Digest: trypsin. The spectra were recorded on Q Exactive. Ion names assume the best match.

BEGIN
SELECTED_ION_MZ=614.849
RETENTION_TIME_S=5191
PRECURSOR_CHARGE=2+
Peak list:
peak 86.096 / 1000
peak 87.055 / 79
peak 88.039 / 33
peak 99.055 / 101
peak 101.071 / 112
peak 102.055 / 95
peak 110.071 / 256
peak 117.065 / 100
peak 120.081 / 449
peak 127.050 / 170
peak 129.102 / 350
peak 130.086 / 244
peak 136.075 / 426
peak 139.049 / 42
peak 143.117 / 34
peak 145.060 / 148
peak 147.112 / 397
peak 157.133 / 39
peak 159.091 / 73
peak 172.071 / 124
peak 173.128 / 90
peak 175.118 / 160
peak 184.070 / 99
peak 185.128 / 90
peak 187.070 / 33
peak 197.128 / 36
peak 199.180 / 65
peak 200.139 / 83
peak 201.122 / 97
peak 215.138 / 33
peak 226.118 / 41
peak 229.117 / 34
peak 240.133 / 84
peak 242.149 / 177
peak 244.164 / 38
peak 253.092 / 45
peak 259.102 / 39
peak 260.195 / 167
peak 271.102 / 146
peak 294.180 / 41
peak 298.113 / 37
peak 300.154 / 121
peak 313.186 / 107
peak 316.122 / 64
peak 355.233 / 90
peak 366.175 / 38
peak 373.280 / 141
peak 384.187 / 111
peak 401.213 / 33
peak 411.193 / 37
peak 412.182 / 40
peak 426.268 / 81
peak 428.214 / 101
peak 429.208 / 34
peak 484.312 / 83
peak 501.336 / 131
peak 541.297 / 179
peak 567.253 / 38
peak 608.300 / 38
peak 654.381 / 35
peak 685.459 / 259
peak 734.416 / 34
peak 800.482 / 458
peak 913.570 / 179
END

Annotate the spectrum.
147.11 y1
260.20 y2
373.28 y3
501.34 y4
685.46 y6
800.48 y7
913.57 y8
145.06 b2
316.12 b4
429.21 b5
129.10 y1-H2O
130.09 y1-NH3
484.31 y4-NH3
127.05 b2-H2O
184.07 b3-H2O
298.11 b4-H2O
411.19 b5-H2O
412.18 b5-NH3
117.07 a2
401.21 a5
157.13 internal AI-CO
172.07 internal GN
185.13 internal AI
187.07 internal DA
201.12 internal LD-CO
229.12 internal LD
242.15 internal IQ
259.10 internal SGN
300.15 internal LDA
313.19 internal AIQ
355.23 internal IQL
426.27 internal AIQL
428.21 internal DAIQ
86.10 immonium L/I
87.06 immonium N
88.04 immonium D
101.07 immonium Q

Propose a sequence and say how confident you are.
GSGNLDAIQLIK, confident, 99%

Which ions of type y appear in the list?
y1, y2, y3, y4, y6, y7 and y8.